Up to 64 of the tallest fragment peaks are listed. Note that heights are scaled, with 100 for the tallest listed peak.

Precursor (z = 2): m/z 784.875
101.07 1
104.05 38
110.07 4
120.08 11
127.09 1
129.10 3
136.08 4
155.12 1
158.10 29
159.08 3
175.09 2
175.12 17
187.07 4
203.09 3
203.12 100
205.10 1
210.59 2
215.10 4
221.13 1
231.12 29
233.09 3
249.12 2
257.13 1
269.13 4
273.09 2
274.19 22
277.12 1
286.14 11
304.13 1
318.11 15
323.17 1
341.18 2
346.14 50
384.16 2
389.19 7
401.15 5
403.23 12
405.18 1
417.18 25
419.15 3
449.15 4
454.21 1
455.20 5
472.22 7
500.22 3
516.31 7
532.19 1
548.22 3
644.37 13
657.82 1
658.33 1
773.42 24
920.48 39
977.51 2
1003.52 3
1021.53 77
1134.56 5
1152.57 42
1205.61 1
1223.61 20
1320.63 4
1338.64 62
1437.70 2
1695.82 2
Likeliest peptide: MVDAMTFEQIEVR
ID confidence: firm, 99%
Elemental formula: C67H109N17O22S2 | Monoisotopic mass: 1567.7375 Da | Cleavages seen: 12 of 12 | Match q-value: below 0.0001 | Protein: NAD kinase 2 (nadK2, O34934) | Protein positions: 93-105 | Species: Bacillus subtilis
Ions assigned: 101.07 imm Q; 104.05 imm M; 120.08 imm F; 159.08 internal DA-CO; 175.09 internal AM-CO; 175.12 y1; 187.07 internal DA; 203.09 internal AM; 203.12 a2; 205.10 internal MT-CO; 215.10 internal VD; 221.13 internal TF-CO; 231.12 b2; 233.09 internal MT; 249.12 internal TF; 274.19 y2; 277.12 internal FE; 286.14 internal VDA; 304.13 internal AMT; 318.11 internal DAM; 346.14 b3; 389.19 a4; 403.23 y3; 405.18 internal FEQ; 417.18 b4; 516.31 y4; 548.22 b5; 644.37 y5; 773.42 y6; 920.48 y7; 1003.52 y8-H2O; 1021.53 y8; 1134.56 y9-H2O; 1152.57 y9; 1223.61 y10; 1320.63 y11-H2O; 1338.64 y11; 1437.70 y12

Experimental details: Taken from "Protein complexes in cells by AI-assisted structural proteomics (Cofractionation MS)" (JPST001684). The sample was obtained from Bacillus subtilis subsp. subtilis str. 168. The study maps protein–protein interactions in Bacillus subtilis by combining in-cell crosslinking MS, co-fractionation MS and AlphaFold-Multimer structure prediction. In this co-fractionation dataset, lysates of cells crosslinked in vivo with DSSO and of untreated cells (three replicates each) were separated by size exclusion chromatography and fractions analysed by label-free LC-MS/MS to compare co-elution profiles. Recorded for this sample: strain: 168. The proteins underwent trypsin digestion. MS instrument: Q Exactive.